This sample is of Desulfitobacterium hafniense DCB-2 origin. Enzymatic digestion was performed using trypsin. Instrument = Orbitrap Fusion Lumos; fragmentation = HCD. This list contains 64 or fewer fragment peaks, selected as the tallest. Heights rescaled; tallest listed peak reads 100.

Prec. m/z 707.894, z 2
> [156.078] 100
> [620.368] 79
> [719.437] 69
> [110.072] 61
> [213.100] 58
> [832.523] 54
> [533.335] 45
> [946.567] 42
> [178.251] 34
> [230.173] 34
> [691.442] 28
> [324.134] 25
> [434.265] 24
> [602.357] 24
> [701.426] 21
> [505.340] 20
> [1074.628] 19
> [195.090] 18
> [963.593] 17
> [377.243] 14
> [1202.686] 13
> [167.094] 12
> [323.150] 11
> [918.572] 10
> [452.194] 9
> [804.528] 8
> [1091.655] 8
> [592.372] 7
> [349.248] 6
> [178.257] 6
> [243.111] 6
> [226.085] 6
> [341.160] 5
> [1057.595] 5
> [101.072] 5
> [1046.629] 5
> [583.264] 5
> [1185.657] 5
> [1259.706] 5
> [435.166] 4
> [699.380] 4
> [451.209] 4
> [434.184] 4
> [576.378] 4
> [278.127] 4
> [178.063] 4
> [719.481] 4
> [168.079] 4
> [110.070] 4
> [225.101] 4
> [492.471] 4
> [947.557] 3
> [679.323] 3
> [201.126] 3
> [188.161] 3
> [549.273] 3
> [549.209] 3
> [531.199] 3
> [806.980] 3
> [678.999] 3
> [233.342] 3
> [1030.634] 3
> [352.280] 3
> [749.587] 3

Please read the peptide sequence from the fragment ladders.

The precursor has m/z 707.894 and charge 2+, which gives a neutral mass of 1413.773 Da.

y ladder, read from the C-terminal end, beginning with water plus a proton (19.018):
y1 156.078: +137.060 = H
y2 213.100: +57.022 = G
y3 341.160: +128.060 = Q
y5 583.264: +242.104 = a gap (could be N + Q, in either order)
From the end of the y ladder to the whole peptide (MH+): 831.52 = unidentified residues

The b ions, taken from the N-terminus, build up from a proton (1.007):
b1 377.243: +376.236 = F with the terminal +229.16
b2 434.265: +57.022 = G
b3 533.335: +99.070 = V
b4 620.368: +87.033 = S
b5 719.437: +99.069 = V
b6 832.523: +113.086 = L/I
b7 946.567: +114.044 = N
b8 1074.628: +128.061 = Q
b9 1202.686: +128.058 = Q
b10 1259.706: +57.020 = G
What is left from the last b ion to MH+ less water: 137.06 = H

The matching sequence is (tmt)-FGVSVLNQQGH, which has a calculated mass of 1413.757 Da. Telling L from I takes more than these masses.

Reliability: 99%
Peak assignments:
101.072	imm(Q)
110.072	imm(H)
156.078	y1
195.090	y2-H2O
213.100	y2
230.173	whole tag
243.111	internal NQ
323.150	y3-H2O
324.134	y3-NH3
341.160	y3
349.248	a1
377.243	b1
434.265	b2
451.209	y4-H2O
452.194	y4-NH3
505.340	a3
533.335	b3
583.264	y5
592.372	a4
602.357	b4-H2O
620.368	b4
679.323	y6-NH3
691.442	a5
699.380	parent-NH3²⁺
701.426	b5-H2O
719.437	b5
804.528	a6
832.523	b6
918.572	a7
946.567	b7
1046.629	a8
1057.595	b8-NH3
1074.628	b8
1185.657	b9-NH3
1202.686	b9
1259.706	b10